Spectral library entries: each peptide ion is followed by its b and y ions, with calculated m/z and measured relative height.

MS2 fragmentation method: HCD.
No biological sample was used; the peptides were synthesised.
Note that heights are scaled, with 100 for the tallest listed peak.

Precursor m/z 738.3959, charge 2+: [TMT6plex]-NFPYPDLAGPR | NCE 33
175.119 Th / 6 = y1
272.172 Th / 4 = y2
329.193 Th / 6 = y3
344.213 Th / 70 = b1
400.230 Th / 6 = y4
491.282 Th / 64 = b2
513.314 Th / 100 = y5
566.793 Th / 2 = y10++
588.334 Th / 4 = b3
628.341 Th / 1 = y6
725.394 Th / 14 = y7
751.398 Th / 24 = b4
888.457 Th / 5 = y8
963.477 Th / 39 = b6
985.510 Th / 52 = y9
1076.561 Th / 5 = b7
1132.579 Th / 12 = y10
1147.599 Th / 6 = b8
1204.620 Th / 4 = b9

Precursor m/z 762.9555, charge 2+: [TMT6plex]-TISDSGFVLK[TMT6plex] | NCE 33
331.218 Th / 57 = b1
376.276 Th / 79 = y1
444.302 Th / 38 = b2
489.360 Th / 55 = y2
531.334 Th / 16 = b3
588.428 Th / 25 = y3
646.361 Th / 100 = b4
733.393 Th / 13 = b5
735.497 Th / 11 = y4
790.414 Th / 20 = b6
792.518 Th / 18 = y5
879.550 Th / 70 = y6
937.483 Th / 35 = b7
994.577 Th / 12 = y7
1036.551 Th / 36 = b8
1081.609 Th / 40 = y8
1149.635 Th / 23 = b9
1194.693 Th / 22 = y9

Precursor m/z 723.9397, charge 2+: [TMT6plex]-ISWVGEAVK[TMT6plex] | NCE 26
343.254 Th / 66 = b1
376.276 Th / 38 = y1
430.286 Th / 27 = b2
475.344 Th / 10 = y2
546.381 Th / 44 = y3
616.366 Th / 32 = b3
732.445 Th / 100 = y5
831.514 Th / 32 = y6
901.498 Th / 32 = b6
972.535 Th / 21 = b7
1017.593 Th / 22 = y7
1071.604 Th / 25 = b8
1104.625 Th / 69 = y8

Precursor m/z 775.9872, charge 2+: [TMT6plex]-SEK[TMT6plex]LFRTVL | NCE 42
231.170 Th / 37 = y2
317.202 Th / 73 = b1
446.245 Th / 100 = b2
458.797 Th / 60 = b4++
488.319 Th / 36 = y4
532.331 Th / 57 = b5++
553.368 Th / 27 = y7++
610.382 Th / 84 = b6++
617.890 Th / 30 = y8++
635.388 Th / 43 = y5
660.906 Th / 22 = b7++
710.440 Th / 45 = b8++
748.472 Th / 27 = y6
803.503 Th / 37 = b3
916.587 Th / 27 = b4
1063.655 Th / 30 = b5
1105.729 Th / 48 = y7
1234.772 Th / 24 = y8

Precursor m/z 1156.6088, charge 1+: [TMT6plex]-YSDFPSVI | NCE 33
393.234 Th / 11 = b1
415.255 Th / 3 = y4
480.266 Th / 8 = b2
595.292 Th / 100 = b3
742.361 Th / 36 = b4
839.414 Th / 5 = b5
926.446 Th / 15 = b6
1025.514 Th / 8 = b7

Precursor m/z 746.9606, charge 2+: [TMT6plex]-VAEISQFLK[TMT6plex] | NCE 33
329.239 Th / 100 = b1
376.276 Th / 100 = y1
400.276 Th / 40 = b2
489.360 Th / 40 = y2
529.318 Th / 100 = b3
636.428 Th / 40 = y3
642.402 Th / 60 = b4
729.434 Th / 20 = b5
764.487 Th / 20 = y4
851.519 Th / 60 = y5
857.493 Th / 20 = b6
964.603 Th / 40 = y6
1004.561 Th / 20 = b7
1093.646 Th / 20 = y7
1117.646 Th / 20 = b8
1164.683 Th / 60 = y8

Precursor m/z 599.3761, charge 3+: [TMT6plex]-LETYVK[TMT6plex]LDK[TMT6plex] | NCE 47
343.254 Th / 38 = b1
376.276 Th / 100 = y1
472.297 Th / 50 = b2
481.326 Th / 6 = y4++
491.303 Th / 25 = y2
530.860 Th / 4 = y5++
573.345 Th / 41 = b3
596.871 Th / 8 = b6++
604.387 Th / 28 = y3
612.392 Th / 6 = y6++
662.916 Th / 4 = y7++
710.926 Th / 7 = b8++
727.437 Th / 3 = y8++
736.408 Th / 42 = b4
835.476 Th / 21 = b5
961.645 Th / 3 = y4
1060.713 Th / 3 = y5

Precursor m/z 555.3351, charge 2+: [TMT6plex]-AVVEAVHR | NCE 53
175.119 Th / 100 = y1
301.207 Th / 90 = b1
312.178 Th / 15 = y2
400.276 Th / 87 = b2
411.246 Th / 5 = y3
482.283 Th / 14 = y4
499.344 Th / 57 = b3
611.326 Th / 3 = y5
628.387 Th / 89 = b4
699.424 Th / 21 = b5
710.394 Th / 2 = y6
809.463 Th / 2 = y7

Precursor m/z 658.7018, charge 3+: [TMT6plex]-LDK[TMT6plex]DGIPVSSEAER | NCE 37
175.119 Th / 57 = y1
304.162 Th / 3 = y2
343.254 Th / 10 = b1
375.199 Th / 26 = y3
408.273 Th / 5 = b3++
437.717 Th / 7 = y8++
458.281 Th / 29 = b2
465.787 Th / 100 = b4++
494.297 Th / 82 = b5++
550.839 Th / 90 = b6++
591.273 Th / 7 = y5
599.366 Th / 10 = b7++
648.900 Th / 18 = b8++
678.305 Th / 27 = y6
692.416 Th / 8 = b9++
735.932 Th / 6 = b10++
758.912 Th / 24 = y12++
777.374 Th / 11 = y7
800.453 Th / 15 = b11++
816.426 Th / 9 = y13++
835.972 Th / 5 = b12++
874.427 Th / 78 = y8
900.493 Th / 12 = b13++
930.566 Th / 3 = b4
987.588 Th / 7 = b5
1044.532 Th / 32 = y10
1100.672 Th / 8 = b6
1159.559 Th / 4 = y11

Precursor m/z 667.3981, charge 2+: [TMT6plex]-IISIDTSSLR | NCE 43
175.119 Th / 51 = y1
288.203 Th / 7 = y2
343.254 Th / 55 = b1
375.235 Th / 5 = y3
456.338 Th / 26 = b2
462.267 Th / 8 = y4
543.370 Th / 31 = b3
563.315 Th / 100 = y5
656.454 Th / 10 = b4
678.342 Th / 5 = y6
771.481 Th / 35 = b5
791.426 Th / 3 = y7
872.529 Th / 5 = b6
878.458 Th / 11 = y8
959.561 Th / 3 = b7
991.542 Th / 17 = y9
1046.593 Th / 3 = b8
1159.677 Th / 4 = b9

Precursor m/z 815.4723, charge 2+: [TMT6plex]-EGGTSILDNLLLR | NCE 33
175.119 Th / 46 = y1
288.203 Th / 6 = y2
359.213 Th / 37 = b1
401.287 Th / 5 = y3
416.234 Th / 9 = b2
473.256 Th / 8 = b3
514.371 Th / 4 = y4
574.303 Th / 10 = b4
628.414 Th / 100 = y5
661.335 Th / 16 = b5
743.441 Th / 5 = y6
774.419 Th / 26 = b6
856.525 Th / 6 = y7
887.504 Th / 9 = b7
969.609 Th / 3 = y8
1002.531 Th / 47 = b8
1056.641 Th / 5 = y9
1116.573 Th / 15 = b9
1157.689 Th / 3 = y10
1229.657 Th / 8 = b10
1271.732 Th / 15 = y12
1342.742 Th / 6 = b11
1455.826 Th / 5 = b12

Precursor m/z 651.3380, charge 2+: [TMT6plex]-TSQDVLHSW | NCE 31
205.097 Th / 3 = y1
292.129 Th / 7 = y2
331.218 Th / 1 = b1
429.188 Th / 15 = y3
505.777 Th / 26 = b7++
542.272 Th / 2 = y4
546.308 Th / 2 = b3
549.293 Th / 25 = b8++
641.341 Th / 2 = y5
661.335 Th / 43 = b4
760.404 Th / 49 = b5
873.488 Th / 100 = b6
1010.547 Th / 5 = b7